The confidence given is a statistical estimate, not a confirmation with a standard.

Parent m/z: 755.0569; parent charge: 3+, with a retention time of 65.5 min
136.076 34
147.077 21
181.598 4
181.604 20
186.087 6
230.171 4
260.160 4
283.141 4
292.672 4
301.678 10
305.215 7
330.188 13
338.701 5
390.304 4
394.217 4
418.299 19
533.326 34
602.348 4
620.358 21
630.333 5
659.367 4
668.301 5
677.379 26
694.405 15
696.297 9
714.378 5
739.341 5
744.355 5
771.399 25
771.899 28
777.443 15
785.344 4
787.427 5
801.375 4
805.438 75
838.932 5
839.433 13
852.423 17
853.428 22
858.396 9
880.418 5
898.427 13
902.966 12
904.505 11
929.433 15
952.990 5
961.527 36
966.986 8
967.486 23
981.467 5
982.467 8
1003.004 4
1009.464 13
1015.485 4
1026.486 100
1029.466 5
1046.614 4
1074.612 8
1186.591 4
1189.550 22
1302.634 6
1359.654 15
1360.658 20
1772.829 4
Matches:
1. (+304.21)-LDSGQVGLYPANYVEAIQ + a sodium ion in place of a proton (+21.982 Da) (site open) | high
Protein match: Protein kinase C and casein kinase substrate in neurons protein 2 (Pacsin2, Q9WVE8)
Location: 469-486
Measured neutral mass: 2262.149 Da
Fragment annotation: Y immonium (136.076) | y1 (147.077) | GQ internal (186.087) | y2 (260.160) | PAN internal (283.141) | cleaved tag (305.215) | a1 (390.304) | b1 (418.299) | b2 (533.326) | b3-H2O (602.348) | b3 (620.358) | b4-H2O (659.367) | b4 (677.379) | PANYVE(+21.98) internal (696.297) | y6 (744.355) | a5 (777.443) | b5-H2O (787.427) | b5 (805.438) | y7 (858.396) | b6 (904.505) | y8 (929.433) | b7 (961.527) | y9-NH3 (1009.464) | y9 (1026.486) | a8 (1046.614) | b8 (1074.612) | y10 (1189.550) | y11 (1302.634) | y12 (1359.654) | y12 isotope (1360.658)

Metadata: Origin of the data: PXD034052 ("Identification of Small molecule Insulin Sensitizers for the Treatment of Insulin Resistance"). Sample: Mus musculus. Sample conditions: multiplex: pooled TMTpro-16plex channels of mixed experimental conditions. For digestion, trypsin was used. Data were collected with HCD fragmentation on Orbitrap Eclipse.